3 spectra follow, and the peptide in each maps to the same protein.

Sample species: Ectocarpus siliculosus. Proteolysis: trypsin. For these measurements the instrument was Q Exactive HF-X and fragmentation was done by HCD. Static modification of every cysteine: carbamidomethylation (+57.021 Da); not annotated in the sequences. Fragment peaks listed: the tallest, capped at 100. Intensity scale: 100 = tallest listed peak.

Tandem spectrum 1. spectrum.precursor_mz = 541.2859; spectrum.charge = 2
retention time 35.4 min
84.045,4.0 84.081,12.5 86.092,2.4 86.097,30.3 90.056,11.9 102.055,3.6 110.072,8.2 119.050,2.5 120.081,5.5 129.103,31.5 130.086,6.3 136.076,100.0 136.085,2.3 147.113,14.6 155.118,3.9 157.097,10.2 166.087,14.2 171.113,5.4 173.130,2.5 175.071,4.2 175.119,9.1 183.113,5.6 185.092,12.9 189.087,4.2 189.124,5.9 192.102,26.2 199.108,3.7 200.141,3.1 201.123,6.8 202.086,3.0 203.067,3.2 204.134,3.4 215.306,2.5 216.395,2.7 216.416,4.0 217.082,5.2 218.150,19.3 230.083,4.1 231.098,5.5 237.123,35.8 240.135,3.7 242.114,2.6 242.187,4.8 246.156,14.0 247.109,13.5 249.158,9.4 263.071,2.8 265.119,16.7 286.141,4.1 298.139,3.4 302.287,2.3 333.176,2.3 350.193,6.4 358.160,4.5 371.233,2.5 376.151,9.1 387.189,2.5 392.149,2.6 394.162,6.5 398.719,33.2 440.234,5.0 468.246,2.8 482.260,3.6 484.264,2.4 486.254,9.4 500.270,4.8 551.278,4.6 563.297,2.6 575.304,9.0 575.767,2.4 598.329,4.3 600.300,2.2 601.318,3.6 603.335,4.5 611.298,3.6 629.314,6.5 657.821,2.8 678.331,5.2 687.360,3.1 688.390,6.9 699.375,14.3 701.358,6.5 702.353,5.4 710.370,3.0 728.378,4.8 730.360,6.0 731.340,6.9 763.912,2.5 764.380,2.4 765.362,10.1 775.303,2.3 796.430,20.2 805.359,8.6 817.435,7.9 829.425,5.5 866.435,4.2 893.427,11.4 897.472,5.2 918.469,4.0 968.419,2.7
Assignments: [(175.12, "y1+ +R"), (246.16, "y2+ +A"), (699.38, "y6+"), (350.19, "y6++"), (796.43, "y7+ +P"), (398.72, "y7++"), (897.47, "y8+ +T"), (185.09, "b2+ +SP"), (286.14, "b3+ +T"), (440.23, "y8-H2O++"), (157.10, "a2+"), (84.05, "imm Q-NH3"), (86.10, "imm L/I")]
Hits:
1. SPTPPQIDAR, firm, 98%

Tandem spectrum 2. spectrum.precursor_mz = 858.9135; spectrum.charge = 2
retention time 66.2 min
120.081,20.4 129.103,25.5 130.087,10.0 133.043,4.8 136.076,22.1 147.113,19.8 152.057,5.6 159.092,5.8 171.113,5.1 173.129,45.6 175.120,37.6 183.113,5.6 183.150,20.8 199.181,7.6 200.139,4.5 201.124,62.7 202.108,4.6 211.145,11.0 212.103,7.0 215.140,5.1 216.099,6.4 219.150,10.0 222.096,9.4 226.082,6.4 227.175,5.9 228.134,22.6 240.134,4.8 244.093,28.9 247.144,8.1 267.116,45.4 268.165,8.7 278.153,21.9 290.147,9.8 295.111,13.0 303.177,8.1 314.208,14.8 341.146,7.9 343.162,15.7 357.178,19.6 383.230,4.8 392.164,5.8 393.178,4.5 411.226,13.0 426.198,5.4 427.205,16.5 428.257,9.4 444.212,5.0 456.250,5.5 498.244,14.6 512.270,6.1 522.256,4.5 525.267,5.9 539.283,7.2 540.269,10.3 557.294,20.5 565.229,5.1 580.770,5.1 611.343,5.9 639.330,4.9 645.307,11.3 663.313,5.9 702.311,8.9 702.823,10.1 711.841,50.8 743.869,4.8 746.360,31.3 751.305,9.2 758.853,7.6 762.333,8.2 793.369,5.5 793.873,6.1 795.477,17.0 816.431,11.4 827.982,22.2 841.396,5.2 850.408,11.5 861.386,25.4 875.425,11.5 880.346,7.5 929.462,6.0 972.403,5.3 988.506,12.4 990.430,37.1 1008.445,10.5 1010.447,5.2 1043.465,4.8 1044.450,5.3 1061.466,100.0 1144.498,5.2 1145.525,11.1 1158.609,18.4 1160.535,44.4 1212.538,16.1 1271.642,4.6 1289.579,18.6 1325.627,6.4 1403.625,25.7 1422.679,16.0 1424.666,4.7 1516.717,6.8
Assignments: [(175.12, "y1+ +R"), (290.15, "y2+ +D"), (427.21, "y3+ +H"), (498.24, "y4+ +A"), (645.31, "y5+ +F"), (746.36, "y6+ +T"), (861.39, "y7+ +D"), (990.43, "y8+ +E"), (1061.47, "y9+ +A"), (1160.54, "y10+ +V"), (580.77, "y10++"), (1289.58, "y11+ +E"), (1403.63, "y12+ +N"), (702.31, "y12++"), (1516.72, "y13+ +L"), (758.85, "y13++"), (201.12, "b2+ +SL"), (314.21, "b3+ +L"), (557.29, "b5+ +NE"), (1043.47, "y9-H2O+"), (1044.45, "y9-NH3+"), (183.11, "b2-H2O+"), (411.23, "b4-NH3+"), (539.28, "b5-H2O+"), (540.27, "b5-NH3+"), (173.13, "a2+"), (850.41, "p-NH3++"), (171.11, "internal-VA"), (199.18, "internal-LL-CO"), (200.14, "internal-LN-CO"), (216.10, "internal-NE-CO"), (226.08, "internal-NE-H2O"), (227.18, "internal-LL"), (228.13, "internal-LN"), (244.09, "internal-NE"), (343.16, "internal-NEV"), (357.18, "internal-LNE"), (120.08, "imm F")]
Hits:
1. SLLNEVAEDTFAHDR, firm, 99%
Probably mixed in: MYPLGFKEWGDDMK/2 at m/z 858.89, with y1+ 147.11, y2+ 278.15, b2+ 295.11, b3+ 392.16, y3+ 393.18, y5+ 565.23, y6+ 751.31, y8+ 1008.45, y10+ 1212.54, y11+ 1325.63, y12+ 1422.68

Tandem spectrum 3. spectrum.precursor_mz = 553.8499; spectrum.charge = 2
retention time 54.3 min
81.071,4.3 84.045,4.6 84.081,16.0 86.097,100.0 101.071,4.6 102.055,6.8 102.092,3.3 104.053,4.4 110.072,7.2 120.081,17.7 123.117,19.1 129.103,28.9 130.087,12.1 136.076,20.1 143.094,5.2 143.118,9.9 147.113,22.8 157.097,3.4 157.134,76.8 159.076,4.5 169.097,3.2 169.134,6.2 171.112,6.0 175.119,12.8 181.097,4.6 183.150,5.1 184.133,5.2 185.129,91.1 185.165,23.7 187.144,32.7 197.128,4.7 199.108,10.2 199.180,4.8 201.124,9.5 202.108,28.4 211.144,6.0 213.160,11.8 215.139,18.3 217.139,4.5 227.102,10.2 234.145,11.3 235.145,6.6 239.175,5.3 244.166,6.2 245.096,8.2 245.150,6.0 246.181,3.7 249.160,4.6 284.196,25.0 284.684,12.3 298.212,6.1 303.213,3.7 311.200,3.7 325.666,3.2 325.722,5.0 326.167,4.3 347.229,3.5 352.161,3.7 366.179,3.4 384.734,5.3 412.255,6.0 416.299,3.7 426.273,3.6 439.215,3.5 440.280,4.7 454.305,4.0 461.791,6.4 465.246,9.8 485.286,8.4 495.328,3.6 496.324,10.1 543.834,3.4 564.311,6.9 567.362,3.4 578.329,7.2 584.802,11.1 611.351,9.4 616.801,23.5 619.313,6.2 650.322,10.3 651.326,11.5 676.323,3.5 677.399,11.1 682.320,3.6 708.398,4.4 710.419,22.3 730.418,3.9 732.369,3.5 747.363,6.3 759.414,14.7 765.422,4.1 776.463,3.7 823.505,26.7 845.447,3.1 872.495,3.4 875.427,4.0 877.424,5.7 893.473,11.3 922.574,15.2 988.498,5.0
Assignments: [(147.11, "y1+ +K"), (246.18, "y2+ +V"), (496.32, "y4+ +HL"), (611.35, "y5+ +D"), (710.42, "y6+ +V"), (823.51, "y7+ +L"), (412.26, "y7++"), (922.57, "y8+ +V"), (461.79, "y8++"), (185.13, "b2+ +AL"), (284.20, "b3+ +V"), (129.10, "y1-H2O+"), (130.09, "y1-NH3+"), (730.42, "b7-H2O+"), (157.13, "a2+"), (352.16, "internal-VDH"), (366.18, "internal-DHL"), (465.25, "internal-LVDH"), (84.08, "imm K-NH3"), (86.10, "imm L/I"), (110.07, "imm H")]
Hits:
1. ALVLVDHLVK, firm, 99%

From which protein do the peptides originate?
ENTH domain-containing protein (Esi_0279_0032, D7FUU7).

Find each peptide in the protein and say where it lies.
SLLNEVAEDTFAHDR (41-55), ALVLVDHLVK (80-89), SPTPPQIDAR (206-215).

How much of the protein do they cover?
11% coverage, from 35 of 309 residues.